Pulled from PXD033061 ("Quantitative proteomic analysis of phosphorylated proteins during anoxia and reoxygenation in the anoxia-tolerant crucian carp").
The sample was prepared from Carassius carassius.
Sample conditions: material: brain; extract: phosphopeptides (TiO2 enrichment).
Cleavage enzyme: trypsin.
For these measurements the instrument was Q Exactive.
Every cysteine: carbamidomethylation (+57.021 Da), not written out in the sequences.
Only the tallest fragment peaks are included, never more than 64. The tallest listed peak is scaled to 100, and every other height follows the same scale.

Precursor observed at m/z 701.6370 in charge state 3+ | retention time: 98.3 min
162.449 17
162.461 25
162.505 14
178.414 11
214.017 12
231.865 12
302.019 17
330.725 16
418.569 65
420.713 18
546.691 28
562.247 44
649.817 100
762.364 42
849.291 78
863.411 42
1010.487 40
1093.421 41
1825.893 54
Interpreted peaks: 849.291 is b7 | 562.247 is y5 | 863.411 is y8 | 762.364 is y7 | 1093.421 is b9 | 1010.487 is y9
Candidate: KDEMDDDIMFTSLGQDDK - 0.90
PTMs: none
Formula: C86H135N21O36S2
Calculated monoisotopic mass: 2101.8820 Da
Precursor error: +3.4 ppm
Source protein: HEAT repeat-containing protein 5B (heatr5b, A0A6P6QRW2)
Residues: 1202-1219
Observed mass: 2101.889 Da